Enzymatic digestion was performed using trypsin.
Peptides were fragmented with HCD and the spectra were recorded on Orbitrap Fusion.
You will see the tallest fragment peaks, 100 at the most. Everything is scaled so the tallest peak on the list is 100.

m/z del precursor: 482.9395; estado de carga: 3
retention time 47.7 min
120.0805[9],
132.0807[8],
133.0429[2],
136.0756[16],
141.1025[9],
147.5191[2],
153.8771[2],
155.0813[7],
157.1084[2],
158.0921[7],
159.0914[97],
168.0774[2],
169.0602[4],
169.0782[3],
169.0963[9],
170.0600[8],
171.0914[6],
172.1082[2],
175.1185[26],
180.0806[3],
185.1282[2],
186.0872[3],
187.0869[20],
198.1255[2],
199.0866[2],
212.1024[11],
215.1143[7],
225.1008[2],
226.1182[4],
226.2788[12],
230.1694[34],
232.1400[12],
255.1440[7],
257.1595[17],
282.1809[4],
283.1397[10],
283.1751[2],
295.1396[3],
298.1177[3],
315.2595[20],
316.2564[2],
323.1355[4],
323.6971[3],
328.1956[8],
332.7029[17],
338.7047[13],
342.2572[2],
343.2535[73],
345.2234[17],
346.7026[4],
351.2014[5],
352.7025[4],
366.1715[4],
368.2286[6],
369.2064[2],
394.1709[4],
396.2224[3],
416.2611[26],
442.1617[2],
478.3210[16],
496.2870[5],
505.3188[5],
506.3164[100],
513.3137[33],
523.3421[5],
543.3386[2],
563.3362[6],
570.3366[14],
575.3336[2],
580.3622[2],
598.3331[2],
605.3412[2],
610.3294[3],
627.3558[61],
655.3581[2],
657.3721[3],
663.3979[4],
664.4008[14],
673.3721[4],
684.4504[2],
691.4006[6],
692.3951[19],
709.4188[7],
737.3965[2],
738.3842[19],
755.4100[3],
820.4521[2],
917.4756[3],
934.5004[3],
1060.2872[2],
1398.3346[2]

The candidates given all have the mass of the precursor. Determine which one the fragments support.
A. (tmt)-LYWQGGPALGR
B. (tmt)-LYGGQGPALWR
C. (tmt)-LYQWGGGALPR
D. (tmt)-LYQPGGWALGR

Option A.

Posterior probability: 99%
Fragment matches: y1 (175.1185); y2 (232.1400); y3 (345.2234); y4 (416.2611); y5 (513.3137); y5^2+ (257.1595); y6 (570.3366); y7 (627.3558); y8 (755.4100); b1 (343.2535); b2 (506.3164); b3 (692.3951); b4 (820.4521); b6 (934.5004); y1-18 (157.1084); y1-17 (158.0921); y2-17 (215.1143); y3-17 (328.1956); y5-17 (496.2870); y7-17 (610.3294); y8-17 (738.3842); b6-17 (917.4756); a1 (315.2595); a2 (478.3210); a3 (664.4008); int. PA-28 (141.1025); int. GP (155.0813); int. PA (169.0963); int. AL (185.1282); int. QG (186.0872); int. GGP (212.1024); int. GPA (226.1182); int. PAL (282.1809); int. GGPA (283.1397); imm. Y (136.0756); imm. W (159.0914); intact tag (230.1694)